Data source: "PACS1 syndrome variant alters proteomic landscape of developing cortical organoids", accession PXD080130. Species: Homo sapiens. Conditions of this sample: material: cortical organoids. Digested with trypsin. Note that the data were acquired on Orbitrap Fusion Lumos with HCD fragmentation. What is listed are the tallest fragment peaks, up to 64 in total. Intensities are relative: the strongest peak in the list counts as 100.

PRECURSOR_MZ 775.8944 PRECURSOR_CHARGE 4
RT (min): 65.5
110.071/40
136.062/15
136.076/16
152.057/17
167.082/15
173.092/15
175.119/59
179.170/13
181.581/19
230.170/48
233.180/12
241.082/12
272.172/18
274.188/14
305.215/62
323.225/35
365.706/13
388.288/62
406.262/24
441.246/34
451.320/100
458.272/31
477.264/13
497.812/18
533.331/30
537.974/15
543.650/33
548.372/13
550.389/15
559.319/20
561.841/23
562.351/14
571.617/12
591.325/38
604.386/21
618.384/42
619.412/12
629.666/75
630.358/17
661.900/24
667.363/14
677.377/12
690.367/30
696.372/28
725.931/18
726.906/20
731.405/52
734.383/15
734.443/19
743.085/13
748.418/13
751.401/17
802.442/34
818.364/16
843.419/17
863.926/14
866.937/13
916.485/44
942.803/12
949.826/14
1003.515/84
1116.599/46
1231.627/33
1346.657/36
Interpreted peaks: 175.119 y1, 274.188 y2, 458.272 y4, 559.319 y5, 630.358 y6, 731.405 y7, 802.442 y8, 916.485 y9, 1003.515 y10, 1116.599 y11, 1231.627 y12, 1346.657 y13, 497.812 b3^2+, 533.331 b4^2+, 561.841 b5^2+, 618.384 b6^2+, 661.900 b7^2+, 725.931 b8^2+, 441.246 y4-17, 751.401 parent-98^4+, 173.092 internal-AT, 562.351 internal-K[TMTpro]E, 110.071 imm H, 305.215 intact tag
Peptide candidates:
- [TMTpro]-QK[TMTpro]EAGLSQS[Phospho]HDDLSNATATPSVR - 95%
Modified residues: a TMTpro tag on the N-terminus, a TMTpro tag on K2 and phosphorylation on S9; Calculated mass: 3099.5483 Da; Precursor error: +0.1 ppm; Explained intensity: 47%; Bond coverage: 18 of 22; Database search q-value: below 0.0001; Protein: Phospholipid transfer protein C2CD2L (C2CD2L, O14523); Neutral mass: 3099.548 Da